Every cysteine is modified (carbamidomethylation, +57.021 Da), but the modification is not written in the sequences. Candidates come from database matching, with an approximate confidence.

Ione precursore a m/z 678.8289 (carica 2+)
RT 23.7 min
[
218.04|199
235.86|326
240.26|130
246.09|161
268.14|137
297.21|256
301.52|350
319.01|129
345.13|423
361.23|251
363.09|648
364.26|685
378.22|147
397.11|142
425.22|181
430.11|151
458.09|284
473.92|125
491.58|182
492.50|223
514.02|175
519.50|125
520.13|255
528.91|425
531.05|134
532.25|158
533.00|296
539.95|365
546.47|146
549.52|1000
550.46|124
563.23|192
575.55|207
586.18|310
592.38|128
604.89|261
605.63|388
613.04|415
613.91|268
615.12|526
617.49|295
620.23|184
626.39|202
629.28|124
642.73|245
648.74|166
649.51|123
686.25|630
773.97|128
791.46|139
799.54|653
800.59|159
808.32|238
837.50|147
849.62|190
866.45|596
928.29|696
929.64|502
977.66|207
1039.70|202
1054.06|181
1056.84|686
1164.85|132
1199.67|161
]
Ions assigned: y3 363.09, y4 492.50, y5 549.52, y6 686.25, y7 799.54, y8 928.29, y9 1056.84, y9(2+) 528.91, y11(2+) 615.12, b7 808.32, b7-NH3 791.46, y5 iso1 550.46, y7 iso1 800.59
Peptide: KGDQELHGESTR
Match confidence: 0.99
Formula: C54H89N19O22 | Calculated monoisotopic mass: 1355.6430 Da | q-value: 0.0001 | Source protein: Cell adhesion molecule 3 (CADM3, A0A3Q1M7P7) | Location: 204-215

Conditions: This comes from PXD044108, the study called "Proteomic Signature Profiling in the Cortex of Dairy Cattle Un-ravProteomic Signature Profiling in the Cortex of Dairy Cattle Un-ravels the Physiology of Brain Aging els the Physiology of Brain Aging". Sample species: Bos taurus. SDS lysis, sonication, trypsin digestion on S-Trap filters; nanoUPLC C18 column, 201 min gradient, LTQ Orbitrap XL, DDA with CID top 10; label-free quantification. Cleavage enzyme: trypsin. Peptide fragmentation: CID. Fragments were measured at unit resolution, so match them within 0.5 m/z.